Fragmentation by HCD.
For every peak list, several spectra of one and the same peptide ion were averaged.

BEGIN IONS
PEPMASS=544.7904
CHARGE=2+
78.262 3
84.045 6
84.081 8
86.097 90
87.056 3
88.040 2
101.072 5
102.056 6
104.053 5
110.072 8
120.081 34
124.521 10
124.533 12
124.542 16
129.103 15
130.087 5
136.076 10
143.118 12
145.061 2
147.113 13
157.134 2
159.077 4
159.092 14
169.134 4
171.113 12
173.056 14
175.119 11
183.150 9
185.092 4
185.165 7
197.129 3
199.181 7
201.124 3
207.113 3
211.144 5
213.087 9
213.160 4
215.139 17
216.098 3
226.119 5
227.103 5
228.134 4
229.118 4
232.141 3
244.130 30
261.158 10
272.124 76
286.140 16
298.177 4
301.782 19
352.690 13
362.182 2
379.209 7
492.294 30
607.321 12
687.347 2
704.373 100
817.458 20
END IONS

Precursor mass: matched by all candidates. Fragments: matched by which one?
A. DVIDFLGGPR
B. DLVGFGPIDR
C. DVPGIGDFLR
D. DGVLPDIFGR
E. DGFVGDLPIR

Answer: D (DGVLPDIFGR).

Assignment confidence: 99%
Labelled peaks:
- y1, 175.119
- y2, 232.141
- y3, 379.209
- y4, 492.294
- y5, 607.321
- y6, 704.373
- y6^2, 352.690
- y7, 817.458
- b2, 173.056
- b3, 272.124
- y3-NH3, 362.182
- y6-NH3, 687.347
- a1, 88.040
- a2, 145.061
- a3, 244.130
- internal LP-CO, 183.150
- internal PD-CO, 185.092
- internal VL-CO, 185.165
- internal DI-CO, 201.124
- internal LP, 211.144
- internal PD, 213.087
- internal VL, 213.160
- internal DI, 229.118
- internal IF, 261.158
- L/I immonium, 86.097
- F immonium, 120.081